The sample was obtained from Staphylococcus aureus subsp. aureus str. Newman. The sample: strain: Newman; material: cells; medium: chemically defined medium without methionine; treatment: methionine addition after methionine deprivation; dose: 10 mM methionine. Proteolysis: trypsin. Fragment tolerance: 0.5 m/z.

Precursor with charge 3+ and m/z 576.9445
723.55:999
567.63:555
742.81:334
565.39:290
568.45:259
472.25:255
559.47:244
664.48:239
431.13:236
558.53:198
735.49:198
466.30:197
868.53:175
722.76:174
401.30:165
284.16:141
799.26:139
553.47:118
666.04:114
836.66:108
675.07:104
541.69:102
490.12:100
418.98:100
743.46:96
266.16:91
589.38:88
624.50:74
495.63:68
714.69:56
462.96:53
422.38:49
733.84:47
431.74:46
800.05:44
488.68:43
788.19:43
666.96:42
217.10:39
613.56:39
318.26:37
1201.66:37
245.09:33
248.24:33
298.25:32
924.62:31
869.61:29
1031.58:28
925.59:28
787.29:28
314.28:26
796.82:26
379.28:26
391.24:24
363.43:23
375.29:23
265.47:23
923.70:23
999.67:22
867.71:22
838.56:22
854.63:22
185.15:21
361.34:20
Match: MLK[Label:13C(6)15N(2)]QDEDYK[Label:13C(6)15N(2)]YDEK[Label:13C(6)15N(2)]
Estimated probability: 99%
Molecular formula: C56[13C]18H113N11[15N]6O27S
Precursor mass error: -1.3 ppm
Intensity explained: 38%
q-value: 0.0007
Protein match: Protein translocase subunit SecA 1 (secA1, A6QF62)
Position in protein: 249-261
Taxon: Staphylococcus aureus
Precursor neutral mass: 1727.812 Da
Residues the ladder does not order: Q4-D5, K9-D11, E12-K13
Matched peaks: 217.10 a2 | 245.09 b2 | 266.16 y2-H2O | 284.16 y2 | 431.13 y6++ | 488.68 y7++ | 553.47 y8++ | 624.50 b5 | 666.04 b10++ or y10-H2O++ | 675.07 y10++ | 723.55 b11++ | 742.81 y11++ | 799.26 y12++ | 868.53 b7 | 869.61 b7 13C | 1031.58 b8